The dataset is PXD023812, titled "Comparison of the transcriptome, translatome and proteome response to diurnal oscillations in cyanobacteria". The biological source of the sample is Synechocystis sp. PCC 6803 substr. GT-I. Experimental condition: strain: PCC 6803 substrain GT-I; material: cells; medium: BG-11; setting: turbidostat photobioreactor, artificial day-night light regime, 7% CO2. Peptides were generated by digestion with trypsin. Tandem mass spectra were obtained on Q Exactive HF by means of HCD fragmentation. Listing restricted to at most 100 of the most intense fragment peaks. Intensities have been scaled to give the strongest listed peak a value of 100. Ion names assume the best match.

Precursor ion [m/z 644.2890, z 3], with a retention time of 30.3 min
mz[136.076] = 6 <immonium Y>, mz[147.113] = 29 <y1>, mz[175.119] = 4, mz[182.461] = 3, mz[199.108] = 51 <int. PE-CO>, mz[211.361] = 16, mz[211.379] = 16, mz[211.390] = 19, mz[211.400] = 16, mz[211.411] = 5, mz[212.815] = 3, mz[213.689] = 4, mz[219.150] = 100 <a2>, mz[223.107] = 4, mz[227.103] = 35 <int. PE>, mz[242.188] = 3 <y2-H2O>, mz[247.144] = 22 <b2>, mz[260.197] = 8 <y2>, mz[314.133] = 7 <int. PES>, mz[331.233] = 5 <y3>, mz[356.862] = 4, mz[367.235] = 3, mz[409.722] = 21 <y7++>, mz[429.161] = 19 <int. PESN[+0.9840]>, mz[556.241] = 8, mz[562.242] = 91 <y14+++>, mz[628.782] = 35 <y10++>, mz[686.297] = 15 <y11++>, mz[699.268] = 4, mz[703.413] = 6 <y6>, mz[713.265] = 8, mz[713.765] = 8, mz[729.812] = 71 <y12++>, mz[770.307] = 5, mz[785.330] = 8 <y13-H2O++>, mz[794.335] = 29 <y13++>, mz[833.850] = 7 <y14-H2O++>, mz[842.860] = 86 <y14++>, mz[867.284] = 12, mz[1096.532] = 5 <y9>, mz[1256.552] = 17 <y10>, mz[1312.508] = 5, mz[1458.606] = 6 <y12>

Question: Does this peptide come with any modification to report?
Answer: Yes, namely deamidation on N6 and carbamidomethylation on C7.

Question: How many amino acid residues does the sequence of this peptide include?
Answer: 16 residues in total.

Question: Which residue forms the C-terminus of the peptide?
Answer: Lysine [K].

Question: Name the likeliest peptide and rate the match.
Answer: FVPESN[+0.9840]C[+57.0215]YDDRSEALK
Match confidence: 0.99